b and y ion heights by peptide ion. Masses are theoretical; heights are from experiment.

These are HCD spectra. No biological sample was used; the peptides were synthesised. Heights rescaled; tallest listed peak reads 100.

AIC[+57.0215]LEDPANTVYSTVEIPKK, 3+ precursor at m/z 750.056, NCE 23
m=147.113 i=2 (y1)
m=185.128 i=29 (b2)
m=345.159 i=53 (b3)
m=372.261 i=20 (y3)
m=451.271 i=1 (y8++)
m=458.243 i=13 (b4)
m=485.345 i=5 (y4)
m=532.803 i=7 (y9++)
m=587.286 i=11 (b5)
m=614.387 i=6 (y5)
m=632.861 i=1 (y11++)
m=702.313 i=6 (b6)
m=713.456 i=4 (y6)
m=773.927 i=52 (y14++)
m=814.503 i=4 (y7)
m=831.441 i=46 (y15++)
m=870.403 i=2 (b8)
m=895.962 i=80 (y16++)
m=901.535 i=10 (y8)
m=952.504 i=76 (y17++)
m=1032.520 i=100 (y18++)
m=1064.599 i=25 (y9)
m=1085.493 i=2 (b10)
m=1163.667 i=4 (y10)
m=1264.715 i=2 (y11)

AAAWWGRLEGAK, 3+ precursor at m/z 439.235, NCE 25
m=143.081 i=27 (b2)
m=147.113 i=10 (y1)
m=214.119 i=6 (b3)
m=218.150 i=1 (y2)
m=275.171 i=6 (y3)
m=365.714 i=8 (y7++)
m=400.198 i=1 (b4)
m=400.204 i=1 (b7++)
m=404.214 i=1 (y4)
m=458.754 i=32 (y8++)
m=517.298 i=1 (y5)
m=551.793 i=42 (y9++)
m=587.312 i=100 (y10++)
m=622.830 i=30 (y11++)
m=730.421 i=7 (y7)
m=916.500 i=8 (y8)

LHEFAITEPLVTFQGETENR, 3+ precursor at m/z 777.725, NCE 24
m=175.119 i=5 (y1)
m=251.150 i=9 (b2)
m=289.162 i=13 (y2)
m=380.193 i=5 (b3)
m=406.719 i=2 (b7++)
m=417.191 i=10 (y7++)
m=418.204 i=8 (y3)
m=471.240 i=8 (b8++)
m=490.725 i=13 (y8++)
m=519.252 i=21 (y4)
m=519.766 i=32 (b9++)
m=527.261 i=4 (b4)
m=541.249 i=14 (y9++)
m=576.308 i=15 (b10++)
m=590.783 i=8 (y10++)
m=598.298 i=14 (b5)
m=625.843 i=15 (b11++)
m=647.325 i=2 (y11++)
m=648.295 i=14 (y5)
m=676.366 i=19 (b12++)
m=695.852 i=42 (y12++)
m=705.316 i=100 (y6)
m=711.382 i=31 (b6)
m=749.901 i=4 (b13++)
m=760.373 i=5 (y13++)
m=812.430 i=14 (b7)
m=813.930 i=3 (b14++)
m=833.375 i=69 (y7)
m=842.441 i=5 (b15++)
m=941.473 i=62 (b8)
m=980.443 i=42 (y8)
m=1038.526 i=2 (b9)
m=1081.491 i=75 (y9)
m=1151.609 i=27 (b10)
m=1180.559 i=18 (y10)
m=1250.678 i=17 (b11)
m=1293.643 i=4 (y11)
m=1351.726 i=6 (b12)
m=1390.696 i=7 (y12)

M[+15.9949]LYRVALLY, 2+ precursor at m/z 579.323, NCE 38
m=182.081 i=65 (y1)
m=261.127 i=5 (b2)
m=290.649 i=17 (b4++)
m=295.165 i=16 (y2)
m=340.183 i=23 (b5++)
m=375.702 i=15 (b6++)
m=424.190 i=2 (b3)
m=580.291 i=17 (b4)
m=679.360 i=16 (b5)
m=734.456 i=6 (y6)
m=750.397 i=78 (b6)
m=863.481 i=100 (b7)
m=897.519 i=15 (y7)
m=976.565 i=15 (b8)
m=1010.603 i=3 (y8)

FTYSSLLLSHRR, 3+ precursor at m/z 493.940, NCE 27
m=175.119 i=1 (y1)
m=249.123 i=9 (b2)
m=278.159 i=1 (y4++)
m=334.701 i=1 (y5++)
m=391.243 i=1 (y6++)
m=412.187 i=1 (b3)
m=447.785 i=1 (y7++)
m=468.279 i=1 (y3)
m=491.301 i=6 (y8++)
m=499.219 i=1 (b4)
m=534.817 i=23 (y9++)
m=555.311 i=1 (y4)
m=616.349 i=100 (y10++)
m=666.873 i=37 (y11++)
m=668.395 i=1 (y5)
m=781.479 i=1 (y6)